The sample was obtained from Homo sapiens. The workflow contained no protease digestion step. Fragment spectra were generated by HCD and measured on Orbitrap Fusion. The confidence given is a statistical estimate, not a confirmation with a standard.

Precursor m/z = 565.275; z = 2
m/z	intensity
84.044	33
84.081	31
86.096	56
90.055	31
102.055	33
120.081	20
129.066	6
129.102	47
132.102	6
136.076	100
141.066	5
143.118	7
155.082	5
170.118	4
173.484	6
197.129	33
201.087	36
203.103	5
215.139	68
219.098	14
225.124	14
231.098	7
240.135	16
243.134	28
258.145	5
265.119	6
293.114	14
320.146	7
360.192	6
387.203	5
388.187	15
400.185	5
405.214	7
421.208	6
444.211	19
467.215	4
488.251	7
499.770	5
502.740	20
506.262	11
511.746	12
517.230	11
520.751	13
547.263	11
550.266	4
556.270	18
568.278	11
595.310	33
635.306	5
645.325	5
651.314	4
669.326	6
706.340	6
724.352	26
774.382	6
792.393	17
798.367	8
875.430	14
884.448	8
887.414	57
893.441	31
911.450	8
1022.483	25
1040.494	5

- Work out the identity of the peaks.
  136.076 immonium Y; 215.139 a2; 887.414 y7; 86.096 immonium L/I; 201.087 y2-H2O; 595.310 y5; 102.055 a1; 84.044 immonium E-H2O; 84.081 immonium K-NH3; 893.441 b7-H2O; 90.055 y1; 243.134 b2; 724.352 y6; 1022.483 b8-H2O; 120.081 immonium F; 444.211 y7^2+; 556.270 prec-H2O^2+; 792.393 b6-H2O; 240.135 int(EK-H2O); 388.187 b3-H2O; 293.114 int(YE); 219.098 y2; 225.124 b2-H2O; 520.751 b8^2+; 511.746 b8-H2O^2+; 506.262 int(EKFT); 568.278 int(YEKF); 517.230 b4-H2O; 911.450 b7; 405.214 int(EKF); 231.098 int(TE); 320.146 y3; 265.119 int(YE-CO); 421.208 int(YEK); 706.340 y6-H2O; 387.203 int(EKF-H2O); 258.145 int(EK); 203.103 int(TE-CO); 645.325 b5-H2O; 1040.494 b8; 467.215 y4

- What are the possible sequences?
  ELYEKFTEA 0.99

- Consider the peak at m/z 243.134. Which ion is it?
  m/z 243.134: b2, the first 2 residues (EL), charge 1+.

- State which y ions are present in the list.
  y1, y2, y3, y4, y5, y6 and y7.

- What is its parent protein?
  Rho GTPase-activating protein 31 (ARHGAP31, Q2M1Z3), residues 110 to 118.